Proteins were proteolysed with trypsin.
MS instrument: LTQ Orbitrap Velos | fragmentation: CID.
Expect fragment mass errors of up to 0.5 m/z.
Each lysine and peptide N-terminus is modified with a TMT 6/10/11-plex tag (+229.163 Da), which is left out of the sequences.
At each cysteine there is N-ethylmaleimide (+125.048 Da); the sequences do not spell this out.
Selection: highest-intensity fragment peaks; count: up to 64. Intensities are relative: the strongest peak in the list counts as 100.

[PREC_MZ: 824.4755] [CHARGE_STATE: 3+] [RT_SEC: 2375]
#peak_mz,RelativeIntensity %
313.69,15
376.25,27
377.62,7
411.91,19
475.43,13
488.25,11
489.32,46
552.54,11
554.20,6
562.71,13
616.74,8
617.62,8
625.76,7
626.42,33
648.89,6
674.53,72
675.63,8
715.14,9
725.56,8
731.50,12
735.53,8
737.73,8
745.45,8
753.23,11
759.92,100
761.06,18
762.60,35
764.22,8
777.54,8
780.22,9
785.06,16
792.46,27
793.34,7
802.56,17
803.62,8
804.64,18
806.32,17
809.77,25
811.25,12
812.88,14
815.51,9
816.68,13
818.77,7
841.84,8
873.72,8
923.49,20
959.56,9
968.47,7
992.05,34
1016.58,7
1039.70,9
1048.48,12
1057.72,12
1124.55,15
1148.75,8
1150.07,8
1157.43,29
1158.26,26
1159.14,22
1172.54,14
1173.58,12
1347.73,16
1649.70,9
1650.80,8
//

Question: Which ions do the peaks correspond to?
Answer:
313.69 → y3^2
376.25 → y1
411.91 → y5^2
488.25 → b4^2
489.32 → y2
552.54 → b5^2
562.71 → y8^2
626.42 → y3
674.53 → b7^2
725.56 → y4
731.50 → b8^2
759.92 → b9^2
818.77 → precursor-18^3
923.49 → b12^2
992.05 → b13^2
1039.70 → b14-18^2
1048.48 → b14^2 or y14-18^2
1057.72 → y14^2
1124.55 → y8
1347.73 → b7
1649.70 → b10
1650.80 → b10+i

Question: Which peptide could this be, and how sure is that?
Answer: {"QKLFQEDNGMPVHLK": "99%"}

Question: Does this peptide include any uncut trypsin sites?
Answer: Total missed: 1 (after K2).

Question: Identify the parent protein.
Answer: Cytochrome c oxidase subunit 7A2, mitochondrial (Cox7a2, P48771), residues 32 to 46.

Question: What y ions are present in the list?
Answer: y1, y2, y3, y4, y5, y8 and y14.